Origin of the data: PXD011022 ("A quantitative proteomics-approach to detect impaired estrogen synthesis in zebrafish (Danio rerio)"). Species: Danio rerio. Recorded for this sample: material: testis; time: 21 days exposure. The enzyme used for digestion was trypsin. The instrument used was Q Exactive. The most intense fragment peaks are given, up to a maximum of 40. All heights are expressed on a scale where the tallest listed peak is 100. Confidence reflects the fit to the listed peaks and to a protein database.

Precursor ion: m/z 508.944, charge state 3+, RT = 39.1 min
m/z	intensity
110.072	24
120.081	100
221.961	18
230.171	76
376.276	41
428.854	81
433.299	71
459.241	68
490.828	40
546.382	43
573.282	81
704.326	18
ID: [+229.1629]-NDNMFQIGK[+229.1629], confident
Mods: a TMT 6/10/11-plex tag on the N-terminus and a TMT 6/10/11-plex tag on K9
Monoisotopic mass: 1523.8172 Da
Explained intensity: 75%
Observed mass: 1523.810 Da
Assigned peaks:
* 376.276 = y1
* 433.299 = y2
* 546.382 = y3
* 459.241 = b2
* 573.282 = b3
* 704.326 = b4
* 120.081 = imm(F)
* 230.171 = whole tag